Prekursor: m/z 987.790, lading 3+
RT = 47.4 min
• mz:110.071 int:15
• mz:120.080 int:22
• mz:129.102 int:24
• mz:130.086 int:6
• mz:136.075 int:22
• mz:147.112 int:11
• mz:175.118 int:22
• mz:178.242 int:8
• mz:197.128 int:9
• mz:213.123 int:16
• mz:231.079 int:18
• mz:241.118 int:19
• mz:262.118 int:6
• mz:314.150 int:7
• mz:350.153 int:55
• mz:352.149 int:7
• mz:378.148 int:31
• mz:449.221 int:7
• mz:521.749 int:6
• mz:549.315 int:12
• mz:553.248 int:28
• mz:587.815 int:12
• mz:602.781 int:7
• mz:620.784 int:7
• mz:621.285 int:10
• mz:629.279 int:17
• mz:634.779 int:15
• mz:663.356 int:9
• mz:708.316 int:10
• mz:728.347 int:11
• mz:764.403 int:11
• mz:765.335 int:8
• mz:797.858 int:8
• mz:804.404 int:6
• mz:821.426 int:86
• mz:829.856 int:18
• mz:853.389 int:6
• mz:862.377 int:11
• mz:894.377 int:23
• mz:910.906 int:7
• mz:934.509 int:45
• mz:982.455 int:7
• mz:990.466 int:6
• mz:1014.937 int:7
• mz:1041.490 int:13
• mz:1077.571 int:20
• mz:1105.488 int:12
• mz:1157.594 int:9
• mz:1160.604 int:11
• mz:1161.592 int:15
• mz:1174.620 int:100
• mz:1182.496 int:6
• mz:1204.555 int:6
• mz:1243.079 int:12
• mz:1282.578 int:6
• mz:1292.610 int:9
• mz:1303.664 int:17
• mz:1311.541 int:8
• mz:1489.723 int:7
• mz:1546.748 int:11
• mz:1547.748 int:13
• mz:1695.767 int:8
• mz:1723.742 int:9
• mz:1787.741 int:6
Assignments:
m/z 120.08: imm F
m/z 136.08: imm Y
m/z 175.12: y1
m/z 213.12: internal-PE(me)-CO
m/z 241.12: internal-PE(me)
m/z 262.12: internal-FGG
m/z 549.32: y5
m/z 553.25: b9++
m/z 587.82: y11++
m/z 634.78: b10++
m/z 663.36: y6
m/z 708.32: b11++
m/z 764.40: y7
m/z 765.34: b13++
m/z 804.40: y8-NH3
m/z 821.43: y8
m/z 829.86: b14++
m/z 894.38: b15++
m/z 934.51: y9
m/z 990.47: b8
m/z 1077.57: y10
m/z 1105.49: b9
m/z 1157.59: y11-NH3
m/z 1174.62: y11
m/z 1303.66: y12
m/z 1489.72: y14
m/z 1546.75: y15
m/z 1547.75: y15 isotope
m/z 1723.74: b15-CH4SO
m/z 1787.74: b15
What it could be:
- M(ox)GFVGYRYDYFGGEEPE(me)IGTNGFGLR: 90%
PTMs: oxidation on M1 and methylation on E17 | Molecular formula: C135H189N33O41S | Monoisotopic mass: 2960.3439 Da | Cleavages seen: 15 of 25 | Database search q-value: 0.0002 | Species: Prevotella intermedia | Observed mass: 2960.348 Da | Residues the ladder does not order: M1-Y8, G22-L25

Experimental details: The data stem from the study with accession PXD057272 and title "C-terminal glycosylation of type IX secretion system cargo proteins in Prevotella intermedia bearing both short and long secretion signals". The sample material stems from Prevotella intermedia ATCC 25611 = DSM 20706. The sample: strain: ATCC 25611; medium: brain-heart infusion and tryptic soy broth with hemin, vitamin K and cysteine; time: 24 h growth. Enzymatic digestion was performed using trypsin. MS used: Orbitrap Fusion Lumos.